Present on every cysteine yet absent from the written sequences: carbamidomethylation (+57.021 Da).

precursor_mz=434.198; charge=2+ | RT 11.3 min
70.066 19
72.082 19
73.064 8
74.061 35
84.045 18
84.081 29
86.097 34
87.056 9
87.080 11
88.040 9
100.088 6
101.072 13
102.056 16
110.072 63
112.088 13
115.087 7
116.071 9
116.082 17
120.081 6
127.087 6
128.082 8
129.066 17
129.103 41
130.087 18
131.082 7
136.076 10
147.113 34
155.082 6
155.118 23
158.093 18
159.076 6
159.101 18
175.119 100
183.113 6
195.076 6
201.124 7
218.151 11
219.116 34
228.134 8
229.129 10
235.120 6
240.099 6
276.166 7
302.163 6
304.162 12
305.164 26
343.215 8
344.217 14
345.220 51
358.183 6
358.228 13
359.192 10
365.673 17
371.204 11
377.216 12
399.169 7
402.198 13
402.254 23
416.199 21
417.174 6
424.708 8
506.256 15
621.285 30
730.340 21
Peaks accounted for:
* 175.119 = y1 +R
* 276.166 = y2 +T
* 377.216 = y3 +T
* 506.256 = y4 +E
* 621.285 = y5 +D
* 158.093 = y1-NH3
* 183.113 = b2-CH4SO
* 219.116 = a2
* 402.198 = prec-CH4SO²⁺
* 72.082 = V immonium
* 74.061 = T immonium
* 84.045 = E-H2O immonium
* 88.040 = D immonium
* 102.056 = E immonium
* 112.088 = R-NH3 immonium
Shortlist: {"M(ox)VDETTR": 0.99}
Modifications: oxidation on M1
Formula: C33H58N10O15S
Matched intensity: 32%
Backbone bonds with an ion: 5 of 6
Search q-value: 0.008
Protein: Glutathione peroxidase (gpx-5, Q93204)
Organism: Caenorhabditis elegans
Observed mass: 866.381 Da
Order taken from the database: M1-V2

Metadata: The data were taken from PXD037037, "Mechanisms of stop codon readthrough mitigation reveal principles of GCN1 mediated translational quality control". The study covers Caenorhabditis elegans and Homo sapiens. Digestion protease: trypsin. Fragmentation was carried out by HCD, with Q Exactive HF as the instrument.